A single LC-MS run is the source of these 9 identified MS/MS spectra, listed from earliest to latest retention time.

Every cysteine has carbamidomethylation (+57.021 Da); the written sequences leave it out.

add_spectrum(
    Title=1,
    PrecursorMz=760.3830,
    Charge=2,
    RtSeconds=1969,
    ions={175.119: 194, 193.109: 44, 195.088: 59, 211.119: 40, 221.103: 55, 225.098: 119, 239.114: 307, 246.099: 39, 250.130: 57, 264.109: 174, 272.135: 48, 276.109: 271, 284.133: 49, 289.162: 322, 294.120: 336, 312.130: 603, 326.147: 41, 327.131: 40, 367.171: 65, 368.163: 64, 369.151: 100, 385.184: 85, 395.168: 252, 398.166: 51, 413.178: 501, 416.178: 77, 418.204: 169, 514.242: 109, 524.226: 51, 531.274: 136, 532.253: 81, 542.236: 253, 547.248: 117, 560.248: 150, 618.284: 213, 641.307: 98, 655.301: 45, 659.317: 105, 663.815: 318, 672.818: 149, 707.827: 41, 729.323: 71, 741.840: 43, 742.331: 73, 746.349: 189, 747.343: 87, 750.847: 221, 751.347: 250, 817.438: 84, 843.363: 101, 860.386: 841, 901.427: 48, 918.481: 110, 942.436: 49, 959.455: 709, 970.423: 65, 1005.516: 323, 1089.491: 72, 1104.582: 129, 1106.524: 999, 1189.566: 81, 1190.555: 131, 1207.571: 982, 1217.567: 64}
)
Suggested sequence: AGESAVSTASKPQMR (prob. 0.90)
Chemical formula: C61H106N20O23S
Order taken from the database: A1-A5, A9-K11, P12-M14
Labelled peaks:
  175.119 y1+
  327.131 b4-H2O+
  398.166 b5-H2O+
  416.178 b5+
  514.242 y4-NH3+
  531.274 y4+
  817.438 y7+
  918.481 y8+
  1005.516 y9+
  1104.582 y10+
Probable second peptide in the scan: SSHTFVNQAEENR (2+), giving y2+ 289.162, b3+ 312.130, b4+ 413.178, y3+ 418.204, y4+ 547.248, b5+ 560.248, y5+ 618.284, b6+ 659.317, y6+ 746.349, y7+ 860.386, y8+ 959.455, y9+ 1106.524, y10+ 1207.571

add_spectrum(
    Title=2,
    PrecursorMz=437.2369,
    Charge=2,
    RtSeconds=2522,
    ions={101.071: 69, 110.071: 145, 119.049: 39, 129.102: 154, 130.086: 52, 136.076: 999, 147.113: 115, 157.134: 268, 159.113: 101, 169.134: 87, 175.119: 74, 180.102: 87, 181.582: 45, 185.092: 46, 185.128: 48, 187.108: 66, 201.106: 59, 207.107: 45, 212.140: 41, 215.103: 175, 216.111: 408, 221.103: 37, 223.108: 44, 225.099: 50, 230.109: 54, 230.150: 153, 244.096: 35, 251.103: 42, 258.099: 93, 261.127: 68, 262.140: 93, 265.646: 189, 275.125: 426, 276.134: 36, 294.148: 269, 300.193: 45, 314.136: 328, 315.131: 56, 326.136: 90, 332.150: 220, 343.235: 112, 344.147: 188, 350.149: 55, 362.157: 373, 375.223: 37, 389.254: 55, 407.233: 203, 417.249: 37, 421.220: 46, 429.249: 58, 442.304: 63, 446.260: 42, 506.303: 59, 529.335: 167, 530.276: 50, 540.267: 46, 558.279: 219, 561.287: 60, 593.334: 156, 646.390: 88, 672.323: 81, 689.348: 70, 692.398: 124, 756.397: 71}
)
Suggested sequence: ALQDAIDK (prob. 0.90)
Chemical formula: C37H64N10O14
Order taken from the database: A1-L2
Labelled peaks:
  101.071 immonium Q
  129.102 y1-H2O+
  130.086 y1-NH3+
  147.113 y1+
  157.134 a2+
  185.128 b2+
  262.140 y2+
  375.223 y3+
  446.260 y4+
  561.287 y5+
  672.323 y6-NH3+
  689.348 y6+

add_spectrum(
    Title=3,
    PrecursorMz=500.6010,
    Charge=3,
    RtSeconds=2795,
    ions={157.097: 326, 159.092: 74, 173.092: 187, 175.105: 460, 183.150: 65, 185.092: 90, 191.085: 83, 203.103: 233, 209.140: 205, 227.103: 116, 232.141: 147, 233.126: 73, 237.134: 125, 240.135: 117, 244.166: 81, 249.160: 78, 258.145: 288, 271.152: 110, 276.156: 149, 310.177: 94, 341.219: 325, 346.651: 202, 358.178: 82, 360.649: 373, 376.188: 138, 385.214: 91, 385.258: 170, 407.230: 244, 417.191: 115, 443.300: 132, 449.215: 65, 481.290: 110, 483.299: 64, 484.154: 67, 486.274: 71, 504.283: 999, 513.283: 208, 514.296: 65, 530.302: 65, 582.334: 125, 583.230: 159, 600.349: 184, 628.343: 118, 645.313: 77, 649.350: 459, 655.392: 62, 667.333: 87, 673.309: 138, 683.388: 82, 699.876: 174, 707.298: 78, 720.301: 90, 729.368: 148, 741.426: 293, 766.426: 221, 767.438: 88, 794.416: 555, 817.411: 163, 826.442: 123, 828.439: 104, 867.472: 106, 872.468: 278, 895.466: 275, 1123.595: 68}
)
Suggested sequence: TTGGRPLPSEPPYK (prob. 0.99)
Chemical formula: C67H106N18O21
Order taken from the database: G3-L7, P8-S9, Y13-K14
Labelled peaks:
  175.105 a2+
  185.092 b2-H2O+
  203.103 b2+
  271.152 GGR internal
  310.177 y2+
  358.178 PPY internal
  407.230 y3+
  486.274 y4-H2O+
  504.283 y4+
  649.350 y12++
  655.392 a7+
  683.388 b7+
  699.876 y13++
  817.411 y7+
  867.472 b9+

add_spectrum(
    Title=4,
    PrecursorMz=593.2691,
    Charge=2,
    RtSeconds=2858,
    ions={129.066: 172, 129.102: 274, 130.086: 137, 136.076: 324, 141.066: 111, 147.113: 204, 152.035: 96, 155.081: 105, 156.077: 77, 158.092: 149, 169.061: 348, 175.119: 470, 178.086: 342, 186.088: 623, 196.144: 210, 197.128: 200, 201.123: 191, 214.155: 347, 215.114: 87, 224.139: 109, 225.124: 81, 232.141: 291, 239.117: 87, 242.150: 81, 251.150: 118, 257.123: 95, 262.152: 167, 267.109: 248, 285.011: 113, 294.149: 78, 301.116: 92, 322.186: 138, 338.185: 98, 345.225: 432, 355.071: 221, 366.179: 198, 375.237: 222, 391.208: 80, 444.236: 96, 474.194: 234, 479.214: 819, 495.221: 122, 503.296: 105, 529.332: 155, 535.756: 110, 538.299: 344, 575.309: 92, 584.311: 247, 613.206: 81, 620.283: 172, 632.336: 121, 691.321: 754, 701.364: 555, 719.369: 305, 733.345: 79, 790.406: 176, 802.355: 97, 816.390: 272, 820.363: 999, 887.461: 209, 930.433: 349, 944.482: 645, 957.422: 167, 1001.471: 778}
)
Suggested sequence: DLHEACDLGR (prob. 0.99)
Chemical formula: C47H76N16O18S
Order taken from the database: C6-D7
Labelled peaks:
  158.092 y1-NH3+
  175.119 y1+
  201.123 a2+
  215.114 y2-NH3+
  232.141 y2+
  338.185 a3+
  345.225 y3+
  366.179 b3+
  479.214 y8++
  495.221 b4+
  535.756 y9++
  620.283 y5+
  691.321 y6+
  802.355 y7-H2O+
  820.363 y7+
  957.422 y8+
Probable second peptide in the scan: GQANDYYLSR (2+), giving b2+ 186.088, b3+ 257.123, y2+ 262.152, y3+ 375.237, y4+ 538.299, y5+ 701.364, y6+ 816.390, y7+ 930.433, y8+ 1001.471

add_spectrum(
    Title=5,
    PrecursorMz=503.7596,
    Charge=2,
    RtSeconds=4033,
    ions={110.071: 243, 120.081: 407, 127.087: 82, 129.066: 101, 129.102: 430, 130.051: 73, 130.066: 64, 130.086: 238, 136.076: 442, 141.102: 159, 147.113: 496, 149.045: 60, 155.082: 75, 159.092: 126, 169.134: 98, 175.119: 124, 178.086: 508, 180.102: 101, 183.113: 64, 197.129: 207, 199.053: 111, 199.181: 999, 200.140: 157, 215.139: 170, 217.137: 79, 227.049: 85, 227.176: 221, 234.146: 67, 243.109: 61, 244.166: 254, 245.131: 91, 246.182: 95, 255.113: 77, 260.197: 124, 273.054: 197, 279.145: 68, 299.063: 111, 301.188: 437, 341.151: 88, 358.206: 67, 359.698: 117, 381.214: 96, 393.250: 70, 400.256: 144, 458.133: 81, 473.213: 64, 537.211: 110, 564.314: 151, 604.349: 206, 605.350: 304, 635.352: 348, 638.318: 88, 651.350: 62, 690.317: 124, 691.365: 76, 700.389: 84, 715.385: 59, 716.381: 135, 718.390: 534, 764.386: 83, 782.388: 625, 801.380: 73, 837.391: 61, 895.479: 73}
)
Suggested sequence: EIDELM(ox)LK (prob. 0.90)
Chemical formula: C43H75N9O16S
Order taken from the database: E1-I2, D3-M6
Labelled peaks:
  129.102 y1-H2O+
  130.086 y1-NH3+
  147.113 y1+
  215.139 a2+
  260.197 y2+
  700.389 y6-CH4SO+
  764.386 y6+

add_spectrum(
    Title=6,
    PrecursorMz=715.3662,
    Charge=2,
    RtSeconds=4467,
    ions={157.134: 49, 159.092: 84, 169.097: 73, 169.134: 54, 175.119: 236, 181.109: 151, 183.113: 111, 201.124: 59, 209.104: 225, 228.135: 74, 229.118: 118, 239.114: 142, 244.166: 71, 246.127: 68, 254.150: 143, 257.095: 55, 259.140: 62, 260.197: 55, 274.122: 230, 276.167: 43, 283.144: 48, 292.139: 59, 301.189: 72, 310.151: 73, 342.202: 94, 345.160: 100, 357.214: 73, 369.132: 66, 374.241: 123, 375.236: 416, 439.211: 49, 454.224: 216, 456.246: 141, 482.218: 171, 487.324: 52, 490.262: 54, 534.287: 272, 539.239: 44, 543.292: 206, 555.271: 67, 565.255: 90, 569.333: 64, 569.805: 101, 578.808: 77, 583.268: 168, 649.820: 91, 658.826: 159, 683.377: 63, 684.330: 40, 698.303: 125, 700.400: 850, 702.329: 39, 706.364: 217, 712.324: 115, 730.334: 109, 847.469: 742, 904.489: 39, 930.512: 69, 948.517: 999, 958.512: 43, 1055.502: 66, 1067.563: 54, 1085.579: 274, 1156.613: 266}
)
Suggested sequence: LCAHTFPLDVTR (prob. 0.99)
Chemical formula: C63H100N18O18S
Order taken from the database: P7-L8
Labelled peaks:
  175.119 y1+
  181.109 AH-CO internal
  183.113 VT-H2O internal
  201.124 VT internal
  209.104 AH internal
  229.118 LD internal
  239.114 HT internal
  246.127 a2+
  259.140 y2-NH3+
  274.122 b2+
  276.167 y2+
  292.139 AHT-H2O internal
  310.151 AHT internal
  345.160 b3+
  369.132 CAH internal
  375.236 y3+
  454.224 a4+
  482.218 b4+
  490.262 y4+
  534.287 y9-H2O++
  543.292 y9++
  555.271 a5+
  565.255 b5-H2O+
  569.805 y10-H2O++
  578.808 y10++
  583.268 b5+
  649.820 y11-H2O++
  658.826 y11++
  683.377 y6-NH3+
  700.400 y6+
  706.364 p-H2O++
  712.324 b6-H2O+
  730.334 b6+
  847.469 y7+
  930.512 y8-H2O+
  948.517 y8+
  1055.502 b9+
  1067.563 y9-H2O+
  1085.579 y9+
  1156.613 y10+

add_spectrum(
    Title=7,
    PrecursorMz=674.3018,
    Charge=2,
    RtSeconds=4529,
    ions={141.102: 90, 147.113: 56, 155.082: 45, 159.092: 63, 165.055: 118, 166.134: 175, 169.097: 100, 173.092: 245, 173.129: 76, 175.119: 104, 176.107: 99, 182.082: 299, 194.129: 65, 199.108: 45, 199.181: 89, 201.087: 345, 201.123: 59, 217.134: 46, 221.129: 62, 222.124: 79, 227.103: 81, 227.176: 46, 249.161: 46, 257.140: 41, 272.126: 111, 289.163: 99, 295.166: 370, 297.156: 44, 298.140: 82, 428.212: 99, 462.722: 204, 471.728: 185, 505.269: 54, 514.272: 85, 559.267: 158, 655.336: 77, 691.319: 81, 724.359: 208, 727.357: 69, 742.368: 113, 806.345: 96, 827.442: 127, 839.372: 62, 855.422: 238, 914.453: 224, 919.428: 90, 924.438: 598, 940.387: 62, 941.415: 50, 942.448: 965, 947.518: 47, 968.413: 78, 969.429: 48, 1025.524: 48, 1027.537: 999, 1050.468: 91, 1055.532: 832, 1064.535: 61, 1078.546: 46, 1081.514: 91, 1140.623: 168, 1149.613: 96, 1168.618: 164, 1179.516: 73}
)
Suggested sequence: APEMLDTWDNR (prob. 0.90)
Chemical formula: C57H86N16O20S
Order taken from the database: A1-P2, T7-D9
Labelled peaks:
  141.102 a2+
  159.092 immonium W
  169.097 b2+
  175.119 y1+
  289.163 y2+
  298.140 b3+
  691.319 y5+
  806.345 y6+
  919.428 y7+
  1050.468 y8+
  1179.516 y9+

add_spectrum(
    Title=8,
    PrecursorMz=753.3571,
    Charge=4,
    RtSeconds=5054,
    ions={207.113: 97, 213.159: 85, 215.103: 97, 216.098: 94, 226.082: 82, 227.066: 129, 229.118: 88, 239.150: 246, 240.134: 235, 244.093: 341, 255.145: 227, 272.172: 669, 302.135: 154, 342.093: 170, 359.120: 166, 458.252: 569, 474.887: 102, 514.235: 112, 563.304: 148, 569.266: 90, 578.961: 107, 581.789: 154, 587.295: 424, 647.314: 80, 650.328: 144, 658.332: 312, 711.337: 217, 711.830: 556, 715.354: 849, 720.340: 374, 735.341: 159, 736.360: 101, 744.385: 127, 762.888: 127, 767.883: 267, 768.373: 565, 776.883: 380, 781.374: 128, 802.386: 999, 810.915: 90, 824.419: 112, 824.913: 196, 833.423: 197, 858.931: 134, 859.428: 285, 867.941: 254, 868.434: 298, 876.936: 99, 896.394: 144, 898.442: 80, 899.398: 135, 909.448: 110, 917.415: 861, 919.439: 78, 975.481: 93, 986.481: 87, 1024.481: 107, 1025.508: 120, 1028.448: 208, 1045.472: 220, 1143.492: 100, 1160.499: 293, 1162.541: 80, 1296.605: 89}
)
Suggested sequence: (pyro)-QKAEVYSHVHM(ox)ELISVDQDSGAEWPR (prob. 0.90)
Chemical formula: C131H196N36O44S
Order taken from the database: Q1-K2, A3-V9, M11-V16, P25-R26
Labelled peaks:
  215.103 VD internal
  216.098 SGA internal
  229.118 EV internal
  240.134 b2+
  244.093 DQ internal
  255.145 y2-NH3+
  272.172 y2+
  302.135 SVD internal
  359.120 DQD internal
  458.252 y3+
  514.235 y9-H2O++
  581.789 b10++
  587.295 y4+
  658.332 y5+
  715.354 y6+
  802.386 y7+
  899.398 y8-H2O+
  917.415 y8+
  1025.508 b9+
  1028.448 y9-NH3+
  1045.472 y9+
  1160.499 y10+

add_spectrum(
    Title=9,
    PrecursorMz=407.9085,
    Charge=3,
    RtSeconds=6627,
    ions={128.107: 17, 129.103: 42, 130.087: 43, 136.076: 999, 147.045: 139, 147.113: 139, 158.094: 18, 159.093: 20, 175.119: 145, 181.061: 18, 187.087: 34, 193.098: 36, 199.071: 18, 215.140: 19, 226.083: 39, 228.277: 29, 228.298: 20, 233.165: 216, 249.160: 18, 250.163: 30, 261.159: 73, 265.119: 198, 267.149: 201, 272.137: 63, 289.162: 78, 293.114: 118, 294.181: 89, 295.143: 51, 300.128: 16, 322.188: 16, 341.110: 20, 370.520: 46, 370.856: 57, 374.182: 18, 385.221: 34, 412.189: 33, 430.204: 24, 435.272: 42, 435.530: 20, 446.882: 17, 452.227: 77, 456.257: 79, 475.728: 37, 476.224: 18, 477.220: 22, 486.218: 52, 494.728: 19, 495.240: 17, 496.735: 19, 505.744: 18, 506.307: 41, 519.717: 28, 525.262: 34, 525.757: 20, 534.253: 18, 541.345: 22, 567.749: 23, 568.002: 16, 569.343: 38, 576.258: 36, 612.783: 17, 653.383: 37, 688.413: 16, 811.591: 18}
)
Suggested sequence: RLDAIFALFR (prob. 0.90)
Chemical formula: C58H92N16O13
Order taken from the database: R1-D3
Labelled peaks:
  158.094 y1-NH3+
  175.119 y1+
  322.188 y2+
  385.221 b3+
  435.272 y3+
  456.257 b4+
  506.307 y4+
  541.345 a5+
  569.343 b5+
  653.383 y5+

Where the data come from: Sample origin: Bombyx mori. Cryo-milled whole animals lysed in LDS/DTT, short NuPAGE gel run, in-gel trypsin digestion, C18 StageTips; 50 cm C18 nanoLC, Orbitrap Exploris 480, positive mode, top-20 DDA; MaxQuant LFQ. Experimental condition: material: whole animal; time: egg, freshly laid (white); stage: egg. Proteolysis: trypsin. Spectra were acquired by HCD fragmentation; the instrument was Orbitrap Exploris 480.